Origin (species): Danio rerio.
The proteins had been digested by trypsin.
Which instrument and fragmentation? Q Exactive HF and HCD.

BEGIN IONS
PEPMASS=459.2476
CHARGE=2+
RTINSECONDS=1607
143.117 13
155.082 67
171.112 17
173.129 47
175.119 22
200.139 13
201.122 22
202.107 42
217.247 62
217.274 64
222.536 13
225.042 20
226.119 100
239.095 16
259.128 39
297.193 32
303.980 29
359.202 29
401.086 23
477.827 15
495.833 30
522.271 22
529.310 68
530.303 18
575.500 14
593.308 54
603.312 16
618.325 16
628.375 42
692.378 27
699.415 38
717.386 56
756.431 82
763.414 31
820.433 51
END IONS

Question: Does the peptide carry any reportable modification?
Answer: Yes. What should be reported: oxidation on M8.

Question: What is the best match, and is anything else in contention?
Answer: PGAVASIM[Oxidation]R
Est. probability: 99%

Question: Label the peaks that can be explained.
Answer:
ion	m/z
y1 +R	175.119
y4 +SIM[Oxidation]	522.271
y5 +A	593.308
y6 +V	692.378
y7 +A	763.414
y8 +G	820.433
b2 +PG	155.082
b3 +A	226.119
y5-CH4SO	529.310
y6-CH4SO	628.375
y7-CH4SO	699.415
y8-CH4SO	756.431

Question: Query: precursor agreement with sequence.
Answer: The m/z should be 459.2473 in theory, so the error is +0.7 ppm.

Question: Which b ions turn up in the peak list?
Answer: b2 and b3.